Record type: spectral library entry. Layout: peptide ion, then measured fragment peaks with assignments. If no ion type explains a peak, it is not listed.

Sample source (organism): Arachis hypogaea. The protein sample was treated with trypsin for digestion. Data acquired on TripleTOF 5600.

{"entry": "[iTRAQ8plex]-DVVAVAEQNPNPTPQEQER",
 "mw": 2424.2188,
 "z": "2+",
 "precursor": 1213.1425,
 "msms": [[175.120, 53, "y(1)"], [432.222, 39, "y(3)"], [519.309, 80, "b(2)"], [618.376, 53, "b(3)"], [786.360, 100, "y(6)"], [788.494, 93, "b(5)"], [859.529, 39, "b(6)"], [984.481, 43, "y(8)"], [988.544, 27, "b(7)"], [1098.519, 66, "y(9)"], [1420.626, 39, "y(12)-NH3"], [1441.748, 40, "b(11)"]]}
How sure: 99%

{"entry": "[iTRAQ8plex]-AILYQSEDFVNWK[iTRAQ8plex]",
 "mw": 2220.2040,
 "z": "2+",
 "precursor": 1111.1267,
 "msms": [[305.212, 3, "whole tag"], [348.254, 2, "a(1)"], [376.246, 22, "b(1)"], [451.306, 7, "y(1)"], [461.342, 3, "a(2)"], [489.332, 10, "b(2)"], [602.414, 11, "b(3)"], [637.392, 6, "y(2)"], [751.436, 6, "y(3)"], [765.474, 5, "b(4)"], [850.503, 2, "y(4)"], [893.553, 5, "b(5)"], [980.562, 2, "b(6)"], [997.553, 5, "y(5)"], [1102.589, 3, "parent-NH3++"], [1224.626, 4, "y(7)-NH3"], [1224.653, 5, "b(8)"], [1241.630, 3, "y(7)"], [1328.656, 4, "y(8)"], [1439.696, 2, "y(9)-NH3"], [1456.721, 3, "y(9)"], [1470.775, 4, "b(10)"], [2221.202, 100, "parent"]]}
How sure: 99%

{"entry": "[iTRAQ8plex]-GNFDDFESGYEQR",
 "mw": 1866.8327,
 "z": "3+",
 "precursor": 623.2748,
 "msms": [[136.075, 81, "imm Y"], [175.118, 38, "y(1)"], [303.178, 40, "y(2)"], [305.213, 24, "whole tag"], [362.236, 40, "b(1)"], [378.132, 9, "int(FDD)"], [432.224, 23, "y(3)"], [476.279, 62, "b(2)"], [595.275, 13, "y(4)"], [652.297, 23, "y(5)"], [722.312, 10, "y(6)-NH3"], [738.365, 39, "b(4)"], [739.331, 100, "y(6)"], [836.368, 18, "b(5)-NH3"], [853.404, 29, "b(5)"], [868.385, 32, "y(7)"], [1000.475, 15, "b(6)"], [1130.473, 9, "y(9)"]]}
How sure: 99%

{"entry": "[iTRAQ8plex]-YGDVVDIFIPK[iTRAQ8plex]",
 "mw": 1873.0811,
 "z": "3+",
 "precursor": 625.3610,
 "msms": [[136.076, 20, "imm Y"], [305.213, 33, "whole tag"], [440.285, 15, "a(1)"], [451.317, 73, "y(1)"], [468.282, 27, "b(1)"], [548.370, 100, "y(2)"], [640.314, 35, "b(3)"], [739.384, 36, "b(4)"], [838.444, 19, "b(5)"], [953.479, 57, "b(6)"], [1066.547, 23, "b(7)"]]}
How sure: 99%

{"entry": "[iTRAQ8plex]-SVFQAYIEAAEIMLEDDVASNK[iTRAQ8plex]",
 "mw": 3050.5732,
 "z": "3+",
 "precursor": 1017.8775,
 "msms": [[136.077, 68, "imm Y"], [272.124, 21, "int(EAA)"], [305.210, 25, "whole tag"], [392.242, 28, "b(1)"], [406.196, 12, "int(YIE)"], [451.309, 31, "y(1)"], [473.304, 17, "b(2)-H2O"], [491.310, 50, "b(2)"], [565.368, 13, "y(2)"], [638.393, 22, "b(3)"], [652.397, 51, "y(3)"], [723.431, 48, "y(4)"], [766.446, 15, "b(4)"], [809.479, 12, "a(5)"], [822.495, 21, "y(5)"], [837.469, 50, "b(5)"], [937.515, 14, "y(6)"], [1000.539, 58, "b(6)"], [1052.539, 16, "y(7)"], [1113.619, 67, "b(7)"], [1163.606, 12, "y(8)-H2O"], [1181.613, 24, "y(8)"], [1242.661, 100, "b(8)"], [1294.671, 20, "y(9)"], [1313.698, 72, "b(9)"], [1384.731, 38, "b(10)"]]}
How sure: 99%

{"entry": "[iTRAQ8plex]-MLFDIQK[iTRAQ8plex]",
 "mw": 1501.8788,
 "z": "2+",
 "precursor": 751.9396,
 "msms": [[305.209, 8, "whole tag"], [408.253, 5, "a(1)"], [436.248, 20, "b(1)"], [451.315, 15, "y(1)"], [521.337, 2, "a(2)"], [549.329, 9, "b(2)"], [562.350, 3, "y(2)-NH3"], [579.375, 3, "y(2)"], [668.407, 2, "a(3)"], [692.457, 8, "y(3)"], [696.408, 3, "b(3)"], [807.474, 4, "y(4)"], [811.421, 14, "b(4)"], [924.534, 4, "b(5)"], [954.565, 4, "y(5)"], [1052.586, 3, "b(6)"], [1067.639, 6, "y(6)"], [1502.874, 100, "parent"]]}
How sure: 99%